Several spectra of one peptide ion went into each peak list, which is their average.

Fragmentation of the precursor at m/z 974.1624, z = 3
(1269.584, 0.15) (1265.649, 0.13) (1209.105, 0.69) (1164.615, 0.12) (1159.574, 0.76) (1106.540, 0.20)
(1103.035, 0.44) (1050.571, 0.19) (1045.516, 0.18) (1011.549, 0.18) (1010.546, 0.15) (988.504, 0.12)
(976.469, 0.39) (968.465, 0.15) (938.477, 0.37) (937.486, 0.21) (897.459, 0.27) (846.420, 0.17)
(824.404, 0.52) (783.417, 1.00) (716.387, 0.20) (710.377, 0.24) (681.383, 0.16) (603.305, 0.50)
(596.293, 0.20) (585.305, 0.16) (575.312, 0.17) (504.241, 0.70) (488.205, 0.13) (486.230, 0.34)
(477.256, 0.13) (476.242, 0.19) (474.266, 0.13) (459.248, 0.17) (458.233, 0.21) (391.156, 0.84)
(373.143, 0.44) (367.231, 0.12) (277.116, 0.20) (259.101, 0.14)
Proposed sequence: EFNIVLDDVAITHLAYGQEFAQAVEK (90%)
Elemental formula: C133H202N32O42
Theoretical neutral mass: 2919.4654 Da
Bonds covered: 9 of 25
Order taken from the database: E1-F2, D7-V9, A10-I11, T12-A15, G17-K26
Fragment annotation:
(1269.584, 0.15) [y11] (1265.649, 0.13) [y23(2+)] (1209.105, 0.69) [y22(2+)] (1164.615, 0.12) [none] (1159.574, 0.76) [y21(2+)] (1106.540, 0.20) [y10]
(1103.035, 0.44) [y20(2+)] (1050.571, 0.19) [none] (1045.516, 0.18) [b9] (1011.549, 0.18) [none] (1010.546, 0.15) [none] (988.504, 0.12) [none]
(976.469, 0.39) [none] (968.465, 0.15) [p-NH3(3+)] (938.477, 0.37) [y17(2+)] (937.486, 0.21) [none] (897.459, 0.27) [none] (846.420, 0.17) [y15(2+)]
(824.404, 0.52) [none] (783.417, 1.00) [none] (716.387, 0.20) [b6] (710.377, 0.24) [none] (681.383, 0.16) [none] (603.305, 0.50) [b5]
(596.293, 0.20) [none] (585.305, 0.16) [b5-H2O] (575.312, 0.17) [a5] (504.241, 0.70) [b4] (488.205, 0.13) [none] (486.230, 0.34) [b4-H2O]
(477.256, 0.13) [none] (476.242, 0.19) [a4] (474.266, 0.13) [FNIV internal] (459.248, 0.17) [none] (458.233, 0.21) [none] (391.156, 0.84) [b3]
(373.143, 0.44) [b3-H2O] (367.231, 0.12) [none] (277.116, 0.20) [b2] (259.101, 0.14) [b2-H2O]

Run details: The specimen is from Zea mays. Precursor fragmentation: CID.